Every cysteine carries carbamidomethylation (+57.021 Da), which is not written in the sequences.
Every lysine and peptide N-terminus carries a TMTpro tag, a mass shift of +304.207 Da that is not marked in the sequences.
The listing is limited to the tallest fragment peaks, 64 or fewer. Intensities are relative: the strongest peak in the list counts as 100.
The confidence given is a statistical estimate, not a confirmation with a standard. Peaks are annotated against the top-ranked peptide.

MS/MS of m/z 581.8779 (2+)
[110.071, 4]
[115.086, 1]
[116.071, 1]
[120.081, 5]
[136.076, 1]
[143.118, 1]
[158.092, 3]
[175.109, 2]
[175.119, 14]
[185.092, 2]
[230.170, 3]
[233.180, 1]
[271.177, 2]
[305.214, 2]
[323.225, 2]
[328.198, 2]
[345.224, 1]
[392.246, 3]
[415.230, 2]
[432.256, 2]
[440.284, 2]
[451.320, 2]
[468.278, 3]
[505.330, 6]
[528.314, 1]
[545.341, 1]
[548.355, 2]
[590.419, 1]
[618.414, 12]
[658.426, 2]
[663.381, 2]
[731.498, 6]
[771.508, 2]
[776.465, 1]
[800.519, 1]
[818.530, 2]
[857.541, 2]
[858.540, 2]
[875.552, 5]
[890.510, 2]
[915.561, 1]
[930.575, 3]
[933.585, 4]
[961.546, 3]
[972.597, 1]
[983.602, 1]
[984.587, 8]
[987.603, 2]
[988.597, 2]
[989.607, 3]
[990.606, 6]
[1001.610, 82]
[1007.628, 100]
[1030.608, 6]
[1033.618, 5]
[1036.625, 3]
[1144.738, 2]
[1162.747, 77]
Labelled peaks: {"175.119": "y1", "345.224": "y3", "432.256": "y4", "545.341": "y5", "658.426": "y6", "771.508": "y7", "392.246": "b1", "505.330": "b2", "618.414": "b3", "731.498": "b4", "818.530": "b5", "875.552": "b6", "158.092": "y1-NH3", "271.177": "y2-NH3", "328.198": "y3-NH3", "415.230": "y4-NH3", "528.314": "y5-NH3", "800.519": "b5-H2O", "857.541": "b6-H2O", "590.419": "a3", "1162.747": "prec", "305.214": "tag ion"}
Match: SLLLSGLR, almost certain
Calculated monoisotopic mass: 1161.7406 Da
Precursor error: +0.6 ppm
Cleavages seen: 7 of 7
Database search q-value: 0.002
Protein: Junctophilin-4 (Jph4, Q69FB3)
Order taken from the database: none

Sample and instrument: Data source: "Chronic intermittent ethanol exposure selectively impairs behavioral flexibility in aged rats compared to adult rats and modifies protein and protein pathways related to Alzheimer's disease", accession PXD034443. Organism: Rattus norvegicus. Conditions of this sample: material: hippocampus; time: young adult (8 weeks old at start); tmt mix: ethanol gavage and water gavage rats; fraction: 21. The protease here was trypsin. Analysis was carried out on Q Exactive HF.